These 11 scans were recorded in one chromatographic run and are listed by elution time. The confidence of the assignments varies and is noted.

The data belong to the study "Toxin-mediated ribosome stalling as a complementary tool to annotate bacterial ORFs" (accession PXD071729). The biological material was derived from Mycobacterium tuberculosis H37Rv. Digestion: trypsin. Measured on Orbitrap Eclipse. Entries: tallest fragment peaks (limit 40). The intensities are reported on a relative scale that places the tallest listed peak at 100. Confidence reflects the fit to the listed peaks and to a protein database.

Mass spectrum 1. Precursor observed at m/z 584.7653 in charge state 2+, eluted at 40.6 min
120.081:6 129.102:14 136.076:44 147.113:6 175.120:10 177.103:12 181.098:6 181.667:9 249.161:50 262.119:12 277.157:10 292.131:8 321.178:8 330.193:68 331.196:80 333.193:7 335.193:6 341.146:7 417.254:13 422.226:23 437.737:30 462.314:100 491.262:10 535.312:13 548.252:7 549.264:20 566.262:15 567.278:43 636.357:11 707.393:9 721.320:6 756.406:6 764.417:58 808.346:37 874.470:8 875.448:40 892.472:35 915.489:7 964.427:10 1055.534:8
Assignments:
808.346 y8
177.103 a2
262.119 b3
175.120 y1
491.262 y5
964.427 y10
120.081 imm(F)
721.320 y7
Rank 1: GFGVSDDGSTAR (confidence 90%)
Share of listed intensity explained: 12%
Protein's organism: Mycobacterium tuberculosis

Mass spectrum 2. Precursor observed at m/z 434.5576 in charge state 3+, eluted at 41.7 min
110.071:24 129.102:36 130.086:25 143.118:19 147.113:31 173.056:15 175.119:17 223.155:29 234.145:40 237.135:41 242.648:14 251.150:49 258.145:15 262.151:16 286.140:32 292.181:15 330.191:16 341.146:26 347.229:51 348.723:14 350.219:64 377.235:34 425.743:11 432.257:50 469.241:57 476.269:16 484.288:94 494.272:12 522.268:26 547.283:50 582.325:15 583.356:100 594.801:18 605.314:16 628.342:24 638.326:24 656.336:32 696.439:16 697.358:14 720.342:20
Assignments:
469.241 b5
129.102 y1-18
147.113 y1
130.086 y1-17
720.342 y6
476.269 y4
605.314 y5
582.325 b6
697.358 b7
Rank 1: KPGADLDEDTIK (confidence 90%)
Share of listed intensity explained: 19%
Protein's organism: Mycobacterium tuberculosis
Probable co-eluting peptide: DGLVHISK [z=2] - b2 173.056, y2 234.145, b3 286.140, y3 347.229, y4 484.288, b5 522.268, y5 583.356, y6 696.439

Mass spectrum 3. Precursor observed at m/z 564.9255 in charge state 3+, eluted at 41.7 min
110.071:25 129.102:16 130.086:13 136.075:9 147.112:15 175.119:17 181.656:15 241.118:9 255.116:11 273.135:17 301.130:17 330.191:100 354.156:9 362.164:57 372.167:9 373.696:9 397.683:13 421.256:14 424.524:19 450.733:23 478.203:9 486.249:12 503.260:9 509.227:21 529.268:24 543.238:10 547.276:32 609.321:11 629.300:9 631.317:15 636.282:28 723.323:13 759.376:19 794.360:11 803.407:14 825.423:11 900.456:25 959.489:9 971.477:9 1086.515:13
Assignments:
759.376 y6
175.119 y1
631.317 y5
503.260 y4
959.489 y8
Rank 1: TDC(cam)TNAASLQQQAER (confidence 90%)
Share of listed intensity explained: 10%
Protein's organism: Mycobacterium tuberculosis
Probable co-eluting peptide: HYAHVDAPGHADYIK [z=3] - y1 147.112, b2 301.130, b3 372.167, b4 509.227, y5 609.321, b6 723.323, b7 794.360, y7 803.407, y8 900.456

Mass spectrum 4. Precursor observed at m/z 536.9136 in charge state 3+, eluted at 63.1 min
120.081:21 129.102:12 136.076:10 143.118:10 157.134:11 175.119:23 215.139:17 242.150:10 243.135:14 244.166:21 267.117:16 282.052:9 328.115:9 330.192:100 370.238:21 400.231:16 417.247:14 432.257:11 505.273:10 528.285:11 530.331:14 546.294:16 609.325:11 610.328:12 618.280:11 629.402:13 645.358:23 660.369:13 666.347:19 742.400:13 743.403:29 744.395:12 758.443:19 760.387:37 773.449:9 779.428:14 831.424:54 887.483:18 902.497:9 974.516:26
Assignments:
175.119 y1
215.139 a2
400.231 y3
243.135 b2
618.280 y10^2+
Rank 1: IEMPDDWQGHPQR (confidence 90%)
Share of listed intensity explained: 11%
Protein's organism: Mycobacterium tuberculosis
Probable co-eluting peptide: AGIADVEIER [z=2] - b3 242.150, y3 417.247, y5 645.358, y6 760.387, y7 831.424

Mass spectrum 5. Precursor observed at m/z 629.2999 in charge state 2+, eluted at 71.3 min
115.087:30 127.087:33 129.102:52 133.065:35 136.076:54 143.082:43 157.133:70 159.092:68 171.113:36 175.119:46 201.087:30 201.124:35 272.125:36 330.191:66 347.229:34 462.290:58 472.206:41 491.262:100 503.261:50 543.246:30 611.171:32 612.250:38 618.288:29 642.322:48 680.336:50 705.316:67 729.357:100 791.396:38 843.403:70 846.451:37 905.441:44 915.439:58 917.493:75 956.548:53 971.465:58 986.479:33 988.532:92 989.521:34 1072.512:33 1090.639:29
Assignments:
729.357 y7
159.092 imm(W)
915.439 y8
136.076 imm(Y)
129.102 y1-18
642.322 y6
143.082 b2
272.125 b3
201.124 y2-17
986.479 y9
115.087 a2
Rank 1: AAEAWSGGYFAK (confidence 90%)
Share of listed intensity explained: 28%
Protein's organism: Mycobacterium tuberculosis

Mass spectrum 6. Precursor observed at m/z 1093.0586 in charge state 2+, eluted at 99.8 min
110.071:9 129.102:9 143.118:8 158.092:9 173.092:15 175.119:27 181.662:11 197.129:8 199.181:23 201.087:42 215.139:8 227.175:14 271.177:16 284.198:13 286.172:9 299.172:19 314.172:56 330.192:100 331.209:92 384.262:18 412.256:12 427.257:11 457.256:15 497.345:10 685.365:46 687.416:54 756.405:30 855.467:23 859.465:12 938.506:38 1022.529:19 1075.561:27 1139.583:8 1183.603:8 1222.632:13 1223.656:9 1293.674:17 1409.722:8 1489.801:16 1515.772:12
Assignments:
331.209 y3
685.365 y7
938.506 y10-64
756.405 y8
1075.561 y11-64
175.119 y1
199.181 a2
855.467 y9
299.172 int LGAG
384.262 a5
1293.674 y13-64
227.175 b2
1222.632 y12-64
284.198 b3
412.256 b5
158.092 y1-17
110.071 imm(H)
1183.603 b12
Rank 1: LLGAGITSDAFHM(ox)VAPAADGVR (confidence 90%)
Share of listed intensity explained: 49%
Protein's organism: Mycobacterium tuberculosis

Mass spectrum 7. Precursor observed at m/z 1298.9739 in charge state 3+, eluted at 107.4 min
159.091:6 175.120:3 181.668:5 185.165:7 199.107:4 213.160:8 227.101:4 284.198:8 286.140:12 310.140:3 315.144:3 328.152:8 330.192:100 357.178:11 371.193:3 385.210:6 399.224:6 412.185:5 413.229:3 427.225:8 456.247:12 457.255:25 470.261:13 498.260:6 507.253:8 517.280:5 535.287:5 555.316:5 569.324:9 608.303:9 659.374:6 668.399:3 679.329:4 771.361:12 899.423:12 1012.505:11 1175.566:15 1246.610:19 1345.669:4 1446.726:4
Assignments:
1246.610 y11
1175.566 y10
771.361 y7
899.423 y8
286.140 int AVD
357.178 int AVDA
1012.505 y9
569.324 b6
608.303 y6
328.152 int PTE
213.160 b2
284.198 b3
507.253 y5
185.165 a2
399.224 int IAVD
498.260 int PTEVA
385.210 int VDAV
159.091 imm(W)
412.185 int PEAN
1345.669 y12
1446.726 y13
371.193 int EVAA
310.140 int PTE-18
668.399 b7
175.120 y1
Rank 1: VIAVDAVPTEVAATWQQPEANEETVAYLQYTSGSTR (confidence 90%)
Share of listed intensity explained: 50%
Protein's organism: Mycobacterium tuberculosis

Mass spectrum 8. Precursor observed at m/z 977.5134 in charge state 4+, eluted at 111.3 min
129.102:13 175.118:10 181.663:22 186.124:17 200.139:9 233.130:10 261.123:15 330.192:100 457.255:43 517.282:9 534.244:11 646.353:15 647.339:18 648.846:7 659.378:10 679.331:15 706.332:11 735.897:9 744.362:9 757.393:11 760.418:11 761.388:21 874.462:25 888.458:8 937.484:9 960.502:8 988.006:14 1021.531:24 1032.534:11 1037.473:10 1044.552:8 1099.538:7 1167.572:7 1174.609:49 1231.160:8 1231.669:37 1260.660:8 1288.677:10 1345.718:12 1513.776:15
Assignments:
1174.609 y20^2+
1231.669 y10
874.462 y7
1021.531 y8
761.388 y6
186.124 y3-18^2+
646.353 y5
261.123 int PY
988.006 y17^2+
1345.718 y11
233.130 int PY-28
175.118 y1
937.484 y16^2+
200.139 b2
1044.552 y18^2+
1231.160 y21^2+
Rank 1: AKIELSSSQSTSINLPYITVDADKNPLFLDEQLTR (confidence 90%)
Share of listed intensity explained: 42%
Protein's organism: Mycobacterium tuberculosis

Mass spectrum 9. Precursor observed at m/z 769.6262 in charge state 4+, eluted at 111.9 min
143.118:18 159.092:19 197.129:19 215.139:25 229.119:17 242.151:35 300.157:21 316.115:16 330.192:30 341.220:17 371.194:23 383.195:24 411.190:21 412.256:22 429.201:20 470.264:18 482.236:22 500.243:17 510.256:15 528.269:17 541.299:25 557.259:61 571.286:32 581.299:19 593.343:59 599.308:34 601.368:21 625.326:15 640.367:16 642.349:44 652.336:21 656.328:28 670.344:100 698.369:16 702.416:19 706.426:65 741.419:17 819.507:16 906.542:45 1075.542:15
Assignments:
706.426 y6
593.343 y5
906.542 y8
571.286 b5
215.139 a2
482.236 b4-18
159.092 imm(W)
500.243 b4
819.507 y7
Rank 1: ELAWAPDEIREEVDNNC(cam)QSILGYVVR (confidence 60%)

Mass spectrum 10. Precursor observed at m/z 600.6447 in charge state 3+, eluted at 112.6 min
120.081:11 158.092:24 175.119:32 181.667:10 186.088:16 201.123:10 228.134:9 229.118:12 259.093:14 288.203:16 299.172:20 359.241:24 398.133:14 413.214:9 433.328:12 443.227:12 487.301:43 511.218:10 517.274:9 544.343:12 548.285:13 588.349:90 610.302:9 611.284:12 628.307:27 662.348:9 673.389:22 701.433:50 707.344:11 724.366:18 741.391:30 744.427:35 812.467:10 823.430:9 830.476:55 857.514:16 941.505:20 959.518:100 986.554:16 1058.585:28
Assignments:
744.427 y7
673.389 y6
857.514 y8
986.554 y9
398.133 b4-18
544.343 y5
511.218 b5-18
Rank 1: EGNDLWVELAEANVLK (confidence 90%)
Share of listed intensity explained: 14%
Protein's organism: Mycobacterium tuberculosis
Probable co-eluting peptide: NALNSQLVEELTQAIR [z=3] - y1 175.119, b2 186.088, y2 288.203, b3 299.172, y3 359.241, b4 413.214, y4 487.301, y5 588.349, b6 628.307, y6 701.433, b7 741.391, y7 830.476, y8 959.518, y9 1058.585

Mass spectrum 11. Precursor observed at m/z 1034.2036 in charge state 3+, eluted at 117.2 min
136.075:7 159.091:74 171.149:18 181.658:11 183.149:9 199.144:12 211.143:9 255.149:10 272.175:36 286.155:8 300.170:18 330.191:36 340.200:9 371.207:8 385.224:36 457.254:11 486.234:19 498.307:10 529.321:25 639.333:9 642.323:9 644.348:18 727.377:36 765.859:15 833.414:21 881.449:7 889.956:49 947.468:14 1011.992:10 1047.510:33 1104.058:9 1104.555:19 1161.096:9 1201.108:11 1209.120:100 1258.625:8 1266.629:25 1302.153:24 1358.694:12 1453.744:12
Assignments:
1209.120 y22^2+
159.091 imm(W)
889.956 y16^2+
272.175 y2
385.224 b3
727.377 y13^2+
1047.510 y19^2+
529.321 y4
1266.629 y23^2+
1302.153 y24^2+
833.414 y15^2+
1104.555 y20^2+ isotope
486.234 int WLAD
171.149 a2
644.348 y5
300.170 int WL
947.468 y17^2+
1453.744 y13
199.144 b2
1358.694 y25^2+
1011.992 y18^2+
498.307 b4
639.333 int PLIAED
642.323 y11^2+
1104.058 y20^2+
183.149 int PL-28
211.143 int PL
286.155 int VW
371.207 int WLA
881.449 y16-17^2+
Rank 1: VVWLADPLIAEDLPDGLPEALNDDTRPR (confidence 99%)
Share of listed intensity explained: 85%
Protein's organism: Mycobacterium tuberculosis